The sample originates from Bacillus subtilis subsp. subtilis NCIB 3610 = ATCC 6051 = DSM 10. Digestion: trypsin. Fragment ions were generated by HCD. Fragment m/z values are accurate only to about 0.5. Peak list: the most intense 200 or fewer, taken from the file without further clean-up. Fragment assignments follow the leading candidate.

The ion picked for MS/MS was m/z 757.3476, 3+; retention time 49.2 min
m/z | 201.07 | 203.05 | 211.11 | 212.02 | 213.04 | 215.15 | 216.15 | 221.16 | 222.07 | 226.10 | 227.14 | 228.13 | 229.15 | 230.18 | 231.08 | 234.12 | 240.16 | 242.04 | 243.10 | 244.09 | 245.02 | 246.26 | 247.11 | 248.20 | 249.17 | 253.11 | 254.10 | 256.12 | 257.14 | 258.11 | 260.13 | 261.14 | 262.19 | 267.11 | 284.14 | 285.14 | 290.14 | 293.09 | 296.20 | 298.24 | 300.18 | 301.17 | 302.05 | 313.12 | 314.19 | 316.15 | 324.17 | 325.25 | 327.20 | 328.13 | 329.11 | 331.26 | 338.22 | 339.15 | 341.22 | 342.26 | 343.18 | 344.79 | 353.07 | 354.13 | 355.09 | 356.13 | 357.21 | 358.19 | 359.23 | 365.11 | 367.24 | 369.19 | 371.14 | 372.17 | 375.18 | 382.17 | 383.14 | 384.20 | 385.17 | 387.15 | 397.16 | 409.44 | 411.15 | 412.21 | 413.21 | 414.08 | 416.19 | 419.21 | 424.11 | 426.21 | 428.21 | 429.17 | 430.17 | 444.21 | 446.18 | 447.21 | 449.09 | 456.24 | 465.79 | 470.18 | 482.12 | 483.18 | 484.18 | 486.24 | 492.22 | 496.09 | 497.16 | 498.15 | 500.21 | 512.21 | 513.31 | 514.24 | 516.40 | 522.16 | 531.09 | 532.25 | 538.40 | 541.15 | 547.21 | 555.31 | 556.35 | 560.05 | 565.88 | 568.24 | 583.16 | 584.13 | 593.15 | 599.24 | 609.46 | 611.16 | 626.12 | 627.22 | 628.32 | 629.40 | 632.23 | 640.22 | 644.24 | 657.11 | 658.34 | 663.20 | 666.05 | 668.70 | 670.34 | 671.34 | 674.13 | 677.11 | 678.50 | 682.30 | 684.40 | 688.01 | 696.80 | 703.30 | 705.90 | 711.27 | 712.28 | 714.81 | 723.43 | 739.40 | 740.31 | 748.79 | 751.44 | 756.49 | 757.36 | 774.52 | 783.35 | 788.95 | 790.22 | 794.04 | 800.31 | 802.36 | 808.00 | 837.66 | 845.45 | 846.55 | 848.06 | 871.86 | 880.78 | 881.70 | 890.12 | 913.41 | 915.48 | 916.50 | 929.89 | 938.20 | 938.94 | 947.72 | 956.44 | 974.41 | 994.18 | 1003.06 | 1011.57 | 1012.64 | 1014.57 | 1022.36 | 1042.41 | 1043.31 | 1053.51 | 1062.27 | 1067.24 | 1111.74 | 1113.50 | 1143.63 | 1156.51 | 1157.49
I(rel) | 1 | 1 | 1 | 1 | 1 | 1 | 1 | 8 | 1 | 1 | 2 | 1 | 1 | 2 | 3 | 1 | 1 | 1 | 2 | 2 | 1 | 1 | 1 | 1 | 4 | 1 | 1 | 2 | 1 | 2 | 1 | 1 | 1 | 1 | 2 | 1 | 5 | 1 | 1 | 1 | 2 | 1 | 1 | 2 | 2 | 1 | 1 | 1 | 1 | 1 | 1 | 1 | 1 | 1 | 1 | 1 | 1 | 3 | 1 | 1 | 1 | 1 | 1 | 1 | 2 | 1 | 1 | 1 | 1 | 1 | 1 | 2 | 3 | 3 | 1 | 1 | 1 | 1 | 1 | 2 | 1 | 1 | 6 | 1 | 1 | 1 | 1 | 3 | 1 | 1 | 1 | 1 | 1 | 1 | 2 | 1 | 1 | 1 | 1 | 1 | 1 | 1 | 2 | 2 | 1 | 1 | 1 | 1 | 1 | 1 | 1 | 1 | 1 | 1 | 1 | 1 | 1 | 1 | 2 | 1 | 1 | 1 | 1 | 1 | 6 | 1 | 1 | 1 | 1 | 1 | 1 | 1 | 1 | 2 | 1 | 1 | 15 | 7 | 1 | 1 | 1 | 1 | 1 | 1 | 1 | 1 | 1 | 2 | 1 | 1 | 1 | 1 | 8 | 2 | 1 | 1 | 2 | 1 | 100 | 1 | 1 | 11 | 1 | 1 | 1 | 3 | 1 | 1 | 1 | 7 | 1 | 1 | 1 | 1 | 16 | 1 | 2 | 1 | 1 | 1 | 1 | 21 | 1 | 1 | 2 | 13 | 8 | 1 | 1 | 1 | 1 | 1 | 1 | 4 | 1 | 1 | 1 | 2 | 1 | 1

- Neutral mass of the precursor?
  The m/z less the proton mass (1.00728), all multiplied by 3, is 2269.021 Da.

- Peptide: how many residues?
  Length: 19 residues.

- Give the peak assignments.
  y2 +DR at 290.14, y3 +E at 419.21, y5^2+ +RL at 344.79, y9^2+ at 565.88, y10^2+ +S at 609.46, y11^2+ +L at 666.05, y12^2+ +D at 723.43, y13^2+ +M at 788.95, y14^2+ +D at 846.55, y15^2+ +S at 890.12, y16^2+ +D at 947.72, y17^2+ +Q at 1011.57, y18^2+ +T at 1062.27, b2 +FT at 249.17, b4 +QD at 492.22, b2-H2O at 231.08, b3-H2O at 359.23, a2 at 221.16, parent-H2O^3+ at 751.44

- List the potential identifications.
  FTQDSDMDLSAEIERLEDR - near certain, 99%

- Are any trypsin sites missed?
  The peptide has 1, after R15.

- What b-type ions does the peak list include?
  b2 and b4.

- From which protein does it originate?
  Acetyl-coenzyme A carboxylase carboxyl transferase subunit alpha (accA, O34847), residues 24 to 42.